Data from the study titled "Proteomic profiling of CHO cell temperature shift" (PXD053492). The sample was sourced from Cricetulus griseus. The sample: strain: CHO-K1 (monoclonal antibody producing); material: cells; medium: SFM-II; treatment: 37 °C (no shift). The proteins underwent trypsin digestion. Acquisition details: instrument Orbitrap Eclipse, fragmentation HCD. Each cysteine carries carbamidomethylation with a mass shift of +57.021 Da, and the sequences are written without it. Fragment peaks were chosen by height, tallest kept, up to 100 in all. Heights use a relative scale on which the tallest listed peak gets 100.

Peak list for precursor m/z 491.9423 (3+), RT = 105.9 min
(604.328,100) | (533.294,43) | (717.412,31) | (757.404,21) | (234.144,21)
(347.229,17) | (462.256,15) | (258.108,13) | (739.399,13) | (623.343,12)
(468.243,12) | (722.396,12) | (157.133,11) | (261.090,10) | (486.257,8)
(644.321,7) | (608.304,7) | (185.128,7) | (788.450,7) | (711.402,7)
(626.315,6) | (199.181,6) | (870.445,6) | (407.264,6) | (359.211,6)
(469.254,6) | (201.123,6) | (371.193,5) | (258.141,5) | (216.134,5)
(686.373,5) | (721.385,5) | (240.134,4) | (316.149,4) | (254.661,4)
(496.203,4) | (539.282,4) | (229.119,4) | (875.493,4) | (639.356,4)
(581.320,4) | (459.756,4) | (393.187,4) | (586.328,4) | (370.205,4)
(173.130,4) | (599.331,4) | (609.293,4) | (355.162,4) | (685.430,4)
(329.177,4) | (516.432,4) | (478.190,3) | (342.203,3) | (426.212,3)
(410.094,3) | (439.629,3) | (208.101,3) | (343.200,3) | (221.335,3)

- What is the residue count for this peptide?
  14 residues.

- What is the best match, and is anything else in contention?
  {"EKDILSAIAADLSK": "very strong, 99%"}

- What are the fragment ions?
  157.133: int(AI-CO), 173.130: int(LS-CO), 185.128: int(AI), 201.123: int(LS), 216.134: y2-H2O, 229.119: int(DI), 234.144: y2, 240.134: b2-H2O, 258.108: int(AAD), 258.141: b2, 316.149: int(DLS), 342.203: int(DIL), 343.200: int(SAIA), 347.229: y3, 355.162: b3-H2O, 359.211: y7²⁺, 370.205: b7-H2O²⁺, 371.193: int(IAAD), 462.256: y4, 468.243: b4-H2O, 486.257: b4, 533.294: y5, 581.320: b5-H2O, 586.328: y6-H2O, 599.331: b5, 604.328: y6, 686.373: b6, 717.412: y7, 739.399: b7-H2O, 757.404: b7, 788.450: y8, 875.493: y9